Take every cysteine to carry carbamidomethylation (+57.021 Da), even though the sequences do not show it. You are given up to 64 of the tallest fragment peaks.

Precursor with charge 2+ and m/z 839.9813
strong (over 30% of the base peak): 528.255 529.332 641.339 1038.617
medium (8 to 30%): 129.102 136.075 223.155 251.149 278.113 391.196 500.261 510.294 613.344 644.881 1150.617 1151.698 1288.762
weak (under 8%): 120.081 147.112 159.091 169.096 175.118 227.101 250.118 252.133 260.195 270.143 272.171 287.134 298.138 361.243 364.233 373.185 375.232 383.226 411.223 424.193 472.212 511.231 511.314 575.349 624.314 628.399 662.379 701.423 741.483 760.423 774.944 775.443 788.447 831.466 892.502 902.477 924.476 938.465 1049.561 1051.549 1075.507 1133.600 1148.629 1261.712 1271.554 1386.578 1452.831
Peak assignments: y1 147.112, y2 260.195, y3 361.243, y5 529.332, y6 628.399, y7 741.483, y10 1038.617, y11 1151.698, y12 1288.762, y12^2 644.881, y13^2 701.423, b2 278.113, b3 391.196, b4 528.255, b5 641.339, b8 938.465, b9 1051.549, b10 1150.617, y1-H2O 129.102, y5-H2O 511.314, b3-H2O 373.185, b4-NH3 511.231, b5-NH3 624.314, b10-NH3 1133.600, a2 250.118, a4 500.261, a5 613.344, prec-NH3^2 831.466, int. PA 169.096, int. LH-CO 223.155, int. LH 251.149, int. PAT-H2O 252.133, int. PAT 270.143, int. PAE 298.138, int. LHL 364.233, int. PATL 383.226, int. LPAE 411.223, immonium Y 136.075
Interpretation: NYLHLPAEIVPATLK
Assignment confidence: 99%
Elemental formula: C79H127N19O21
Mass error: +1.6 ppm
Explained intensity: 83%
Bonds covered: 10 of 14
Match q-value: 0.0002
Measured neutral mass: 1677.948 Da

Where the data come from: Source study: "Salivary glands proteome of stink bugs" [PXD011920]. Digestion enzyme: trypsin. Run on Q Exactive Plus.